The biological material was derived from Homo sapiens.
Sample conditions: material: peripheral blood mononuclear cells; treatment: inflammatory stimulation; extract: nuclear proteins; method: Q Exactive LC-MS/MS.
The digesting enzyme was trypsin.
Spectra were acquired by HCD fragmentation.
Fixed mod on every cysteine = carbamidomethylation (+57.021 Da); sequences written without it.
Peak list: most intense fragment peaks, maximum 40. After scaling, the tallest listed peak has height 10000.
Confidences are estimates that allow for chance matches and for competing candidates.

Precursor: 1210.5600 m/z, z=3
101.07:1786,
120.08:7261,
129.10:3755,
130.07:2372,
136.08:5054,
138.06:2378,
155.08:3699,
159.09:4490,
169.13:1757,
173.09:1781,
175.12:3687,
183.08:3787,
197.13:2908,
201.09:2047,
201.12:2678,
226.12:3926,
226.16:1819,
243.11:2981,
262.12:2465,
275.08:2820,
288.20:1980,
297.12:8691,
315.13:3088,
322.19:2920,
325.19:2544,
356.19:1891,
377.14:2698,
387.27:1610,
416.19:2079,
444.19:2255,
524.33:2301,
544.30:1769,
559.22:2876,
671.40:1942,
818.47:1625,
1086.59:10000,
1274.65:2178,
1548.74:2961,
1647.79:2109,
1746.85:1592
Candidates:
- EANFDIN[Deamidated]QLYDCNWVVVNCSTPGNFFHVLR 35%
- EANFDINQLYDCN[Deamidated]WVVVNCSTPGNFFHVLR 25%
- EANFDINQ[Deamidated]LYDCNWVVVNCSTPGNFFHVLR 15%
- EANFDINQLYDCNWVVVNCSTPGNFFHVLR selected as M+1 10%
Taxon: Homo sapiens
Observed mass: 3628.658 Da
Interpreted peaks for the leading candidate:
- 1086.59: y9
- 297.12: b3-H2O
- 120.08: imm(F)
- 136.08: imm(Y)
- 159.09: imm(W)
- 183.08: b2-H2O
- 155.08: int(PG)
- 175.12: y1
- 315.13: b3
- 1548.74: y13
- 559.22: b5-H2O
- 275.08: int(CN)
- 377.14: int(NFD)
- 262.12: int(NF)
- 524.33: y4
- 444.19: b4-H2O
- 1274.65: y11
- 1647.79: y14
- 416.19: int(PGNF)
- 201.09: b2
- 288.20: y2
- 671.40: y5
- 101.07: imm(Q)
- 173.09: a2
- 818.47: y6
- 387.27: y3
- 1746.85: y15